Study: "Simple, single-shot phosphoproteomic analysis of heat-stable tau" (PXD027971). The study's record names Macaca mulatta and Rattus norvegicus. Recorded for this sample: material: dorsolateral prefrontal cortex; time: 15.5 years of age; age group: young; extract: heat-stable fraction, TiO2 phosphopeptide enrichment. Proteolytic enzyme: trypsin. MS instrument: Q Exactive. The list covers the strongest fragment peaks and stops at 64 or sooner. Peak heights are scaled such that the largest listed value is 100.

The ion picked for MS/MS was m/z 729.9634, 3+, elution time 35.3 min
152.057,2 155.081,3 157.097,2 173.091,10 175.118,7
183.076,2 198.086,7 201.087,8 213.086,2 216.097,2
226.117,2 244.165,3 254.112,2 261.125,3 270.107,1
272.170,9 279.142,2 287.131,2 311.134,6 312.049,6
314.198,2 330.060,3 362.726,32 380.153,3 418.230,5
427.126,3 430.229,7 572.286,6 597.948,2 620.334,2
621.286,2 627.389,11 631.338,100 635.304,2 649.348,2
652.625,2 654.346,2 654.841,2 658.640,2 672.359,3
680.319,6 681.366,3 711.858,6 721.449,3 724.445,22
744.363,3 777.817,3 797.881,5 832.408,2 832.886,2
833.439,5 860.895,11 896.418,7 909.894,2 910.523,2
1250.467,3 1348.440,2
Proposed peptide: EAAGS[+79.9663]GDDS[+79.9663]GRDGEPPVQKR (prob. 0.90)
Elemental formula: C80H132N28O40P2
Matched intensity: 33%
Bonds covered: 4 of 19
Assignments: 173.09 [a(2)] | 175.12 [y(1)] | 183.08 [b(2)-H2O] | 201.09 [b(2)] | 254.11 [b(3)-H2O] | 311.13 [b(4)-H2O] | 314.20 [y(5)^2] | 362.73 [y(6)^2] | 627.39 [y(5)] | 654.35 [y(12)-H3PO4^2] | 711.86 [y(13)-H3PO4^2] | 724.45 [y(6)] | 797.88 [y(15)-H3PO4^2] | 909.89 [y(17)-H3PO4^2]